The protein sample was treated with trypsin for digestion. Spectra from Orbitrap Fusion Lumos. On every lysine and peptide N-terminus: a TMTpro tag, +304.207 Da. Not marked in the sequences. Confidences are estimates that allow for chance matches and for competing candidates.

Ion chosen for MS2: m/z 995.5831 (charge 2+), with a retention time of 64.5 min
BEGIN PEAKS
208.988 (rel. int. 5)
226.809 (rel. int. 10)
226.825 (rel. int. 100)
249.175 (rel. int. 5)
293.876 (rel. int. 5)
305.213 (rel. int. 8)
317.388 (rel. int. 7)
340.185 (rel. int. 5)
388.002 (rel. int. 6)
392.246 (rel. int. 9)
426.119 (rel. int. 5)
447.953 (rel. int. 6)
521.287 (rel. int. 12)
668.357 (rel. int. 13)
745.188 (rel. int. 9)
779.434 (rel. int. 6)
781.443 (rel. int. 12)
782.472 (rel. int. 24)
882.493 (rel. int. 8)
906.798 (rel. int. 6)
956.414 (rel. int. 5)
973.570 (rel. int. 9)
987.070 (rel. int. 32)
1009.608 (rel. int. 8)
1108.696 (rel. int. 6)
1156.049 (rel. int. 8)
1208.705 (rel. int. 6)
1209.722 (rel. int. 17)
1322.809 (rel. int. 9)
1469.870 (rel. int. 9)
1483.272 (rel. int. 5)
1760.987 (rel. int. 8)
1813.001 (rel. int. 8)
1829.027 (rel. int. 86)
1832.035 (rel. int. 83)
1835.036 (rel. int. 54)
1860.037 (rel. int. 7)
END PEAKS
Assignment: SEFITVARPYAK
Est. probability: 99%
Theoretical neutral mass: 1989.1544 Da
Precursor error: -1.4 ppm
Matched intensity: 28%
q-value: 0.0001
Measured neutral mass: 1989.152 Da
Stretches of unproven order: A7-R8, P9-K12
Fragment matches:
| m/z | ion |
|---|---|
| 305.213 | intact tag |
| 392.246 | b1 |
| 521.287 | b2 |
| 668.357 | b3 |
| 781.443 | b4 |
| 782.472 | y4 |
| 882.493 | b5 |
| 987.070 | p-NH3 2+ |
| 1009.608 | y6 |
| 1108.696 | y7 |
| 1208.705 | b8 |
| 1209.722 | y8 |
| 1322.809 | y9 |
| 1469.870 | y10 |